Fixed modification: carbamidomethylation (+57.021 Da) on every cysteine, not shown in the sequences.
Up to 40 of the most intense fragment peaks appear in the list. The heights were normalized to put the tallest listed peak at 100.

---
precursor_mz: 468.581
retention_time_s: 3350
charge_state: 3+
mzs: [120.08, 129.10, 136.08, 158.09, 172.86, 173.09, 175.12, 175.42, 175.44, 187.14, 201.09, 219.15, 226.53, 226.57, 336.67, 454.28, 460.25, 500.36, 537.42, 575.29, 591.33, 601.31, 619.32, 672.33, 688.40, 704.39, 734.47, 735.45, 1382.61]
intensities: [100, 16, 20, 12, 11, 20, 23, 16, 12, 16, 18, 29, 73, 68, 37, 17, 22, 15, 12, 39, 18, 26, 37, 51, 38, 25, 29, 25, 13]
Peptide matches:
- RVEFSLPDVEGR (high)
Monoisotopic mass: 1402.7205 Da | Matched intensity: 39% | Bond coverage: 4 of 11 | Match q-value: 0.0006
Matched peaks: 175.12: y1, 460.25: y4, 672.33: y6, 336.67: y6++, 619.32: b5, 158.09: y1-NH3, 120.08: b2-NH3++, 601.31: b5-H2O, 591.33: a5

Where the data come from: Sample from Fomitopsis pinicola. Peptides were produced with trypsin as the protease. Spectra from Orbitrap Exploris 480.